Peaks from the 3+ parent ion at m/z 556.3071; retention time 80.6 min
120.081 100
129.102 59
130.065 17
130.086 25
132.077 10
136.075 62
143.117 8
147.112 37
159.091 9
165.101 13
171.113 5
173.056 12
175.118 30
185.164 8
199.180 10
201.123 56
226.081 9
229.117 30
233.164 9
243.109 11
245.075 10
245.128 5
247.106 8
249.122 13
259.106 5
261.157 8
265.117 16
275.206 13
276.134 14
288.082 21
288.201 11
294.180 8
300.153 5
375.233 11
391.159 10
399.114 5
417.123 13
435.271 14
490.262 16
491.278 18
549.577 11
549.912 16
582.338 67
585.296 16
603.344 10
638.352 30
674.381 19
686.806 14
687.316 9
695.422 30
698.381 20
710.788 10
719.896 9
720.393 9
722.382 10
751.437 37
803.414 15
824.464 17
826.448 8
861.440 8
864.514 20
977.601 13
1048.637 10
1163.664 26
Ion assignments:
mz,ion
120.081,Imm-F
129.102,y1-H2O
130.086,y1-NH3
147.112,y1
201.123,a2
229.117,b2
233.164,internal LF-CO
261.157,internal LF
275.206,y2
276.134,internal FQ
300.153,internal DAL
391.159,internal FQD
491.278,y4
582.338,y10²⁺
638.352,y5
719.896,y12²⁺
720.393,y12²⁺ iso1
751.437,y6
864.514,y7
977.601,y8
1048.637,y9
1163.664,y10
Suggested sequence: VEFQDALILFSEKK
Est. probability: 99%
Modified residues: none; Formula: C78H123N17O23; Theoretical neutral mass: 1665.8978 Da; Explained intensity: 51%; Bonds covered: 10 of 13; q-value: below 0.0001; Protein: Heat shock protein 60 (100114031, A0A7M7G1E7); Protein positions: 234-247; Observed mass: 1665.899 Da; Stretches of unproven order: V1-E2, F3-Q4, S11-E12

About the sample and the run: The sample comes from Nasonia vitripennis. Digestion protease: trypsin. Acquisition was done on Q Exactive HF.